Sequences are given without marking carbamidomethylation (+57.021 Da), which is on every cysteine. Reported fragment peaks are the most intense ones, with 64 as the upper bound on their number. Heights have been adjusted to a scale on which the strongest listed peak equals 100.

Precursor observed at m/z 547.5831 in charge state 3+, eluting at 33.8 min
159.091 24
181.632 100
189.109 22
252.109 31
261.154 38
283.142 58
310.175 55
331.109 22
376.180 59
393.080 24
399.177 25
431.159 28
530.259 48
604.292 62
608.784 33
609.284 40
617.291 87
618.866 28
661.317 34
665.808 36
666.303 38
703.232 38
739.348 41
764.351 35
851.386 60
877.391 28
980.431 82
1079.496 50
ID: YFNHVESFSGYYK
Posterior probability: 99%
PTMs: none | Formula: C79H101N17O22 | Bonds covered: 10 of 12 | Protein match: Protein SFK1 (SFK1, P35735) | Protein positions: 295-307 | Taxon: Saccharomyces cerevisiae | Observed mass: 1639.727 Da
Peaks accounted for: 310.18 y2; 530.26 y4; 617.29 y5; 764.35 y6; 851.39 y7; 980.43 y8; 1079.50 y9; 608.78 y10^2; 665.81 y11^2; 739.35 y12^2; 661.32 b5; 877.39 b7; 283.14 a2; 252.11 internal NH; 399.18 internal FNH; 609.28 y10^2 13C

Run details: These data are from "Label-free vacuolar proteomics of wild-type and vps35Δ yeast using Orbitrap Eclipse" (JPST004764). Material from Saccharomyces cerevisiae was analysed. Conditions of this sample: strain: BY4741; material: isolated vacuoles; genotype: vps35 deletion; time: stationary phase. The peptides result from digestion with trypsin. How were the spectra acquired? On Orbitrap Eclipse, using HCD.